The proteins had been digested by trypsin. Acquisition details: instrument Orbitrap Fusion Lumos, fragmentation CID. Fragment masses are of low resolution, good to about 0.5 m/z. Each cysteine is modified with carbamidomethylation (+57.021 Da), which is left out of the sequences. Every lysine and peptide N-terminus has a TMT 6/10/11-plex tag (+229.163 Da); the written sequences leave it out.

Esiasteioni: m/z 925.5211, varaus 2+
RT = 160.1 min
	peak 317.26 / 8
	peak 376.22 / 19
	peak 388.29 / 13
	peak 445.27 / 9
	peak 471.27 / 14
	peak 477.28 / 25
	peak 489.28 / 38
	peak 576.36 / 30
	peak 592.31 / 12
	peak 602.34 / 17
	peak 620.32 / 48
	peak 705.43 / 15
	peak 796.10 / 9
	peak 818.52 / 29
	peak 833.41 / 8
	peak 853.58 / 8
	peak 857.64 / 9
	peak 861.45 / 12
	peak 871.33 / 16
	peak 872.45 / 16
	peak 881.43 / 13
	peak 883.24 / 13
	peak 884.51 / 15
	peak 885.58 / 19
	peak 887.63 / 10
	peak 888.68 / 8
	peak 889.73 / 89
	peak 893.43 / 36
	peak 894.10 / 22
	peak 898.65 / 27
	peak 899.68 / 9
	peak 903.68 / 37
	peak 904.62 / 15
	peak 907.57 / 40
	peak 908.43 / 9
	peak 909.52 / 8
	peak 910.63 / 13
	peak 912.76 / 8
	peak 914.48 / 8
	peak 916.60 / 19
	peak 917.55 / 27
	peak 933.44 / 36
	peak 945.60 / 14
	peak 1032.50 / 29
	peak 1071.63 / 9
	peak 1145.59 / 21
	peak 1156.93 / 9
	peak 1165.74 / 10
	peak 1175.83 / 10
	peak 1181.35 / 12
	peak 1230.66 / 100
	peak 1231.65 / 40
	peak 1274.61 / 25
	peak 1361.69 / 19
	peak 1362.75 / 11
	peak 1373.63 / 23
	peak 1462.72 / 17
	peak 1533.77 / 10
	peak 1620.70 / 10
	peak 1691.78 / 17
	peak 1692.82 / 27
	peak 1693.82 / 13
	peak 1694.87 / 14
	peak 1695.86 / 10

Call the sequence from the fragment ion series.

Converting the precursor at m/z 925.5211 (2+) to neutral mass gives 1849.028 Da.

y ladder as read from the C-terminus, with water plus a proton (19.018) as the base:
y1 376.22: +357.20 = K(+229.16)
y2 477.28: +101.06 = T
y3 576.36: +99.08 = V
y4 705.43: +129.07 = E
y5 818.52: +113.09 = L/I
y6 917.55: +99.03 = V
y ion 1230.66: +313.11 = a stretch of undetermined residues
y ion 1361.69: +131.03 = M
y ion 1462.72: +101.03 = T
y ion 1533.77: +71.05 = A
Intact peptide (MH+) less the final y ion: 316.26 = S with the terminal +229.16

b ions: N-terminus first, starting mass one proton (1.007):
b1 317.26: +316.25 = S with the terminal +229.16
b2 388.29: +71.03 = A
b3 489.28: +100.99 = T
b4 620.32: +131.04 = M
b ion 933.44: +313.12 = a stretch of undetermined residues
b ion 1145.59: +212.15 = a gap that could be D + P, or L/I + V
b ion 1274.61: +129.02 = E
b ion 1373.63: +99.02 = V
Gap from the last b ion to MH+ - H2O: 458.39 = a gap that could be K(+229.16) + T

These singly charged ions give only part of the sequence: SATM[gap 313.12]VLEVTK. Read L as L or I.

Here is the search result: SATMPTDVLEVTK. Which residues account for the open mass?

313.12 Da is PTD, whose residues add up to 313.127.
Total: 1849.027 Da calculated, 1849.028 Da from the precursor.

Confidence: 99%
What each peak is: y1 (376.22); y2 (477.28); y3 (576.36); y4 (705.43); y5 (818.52); y6 (917.55); y9 (1230.66); y10 (1361.69); y11 (1462.72); y12 (1533.77); b1 (317.26); b2 (388.29); b3 (489.28); b4 (620.32); b7 (933.44); b9 (1145.59); b10 (1274.61); b11 (1373.63); b3-H2O (471.27); b4-H2O (602.34); a4 (592.31); b8 or y7 (1032.50); p-H2O++ (916.60); y9 M+1 (1231.65); y10 M+1 (1362.75)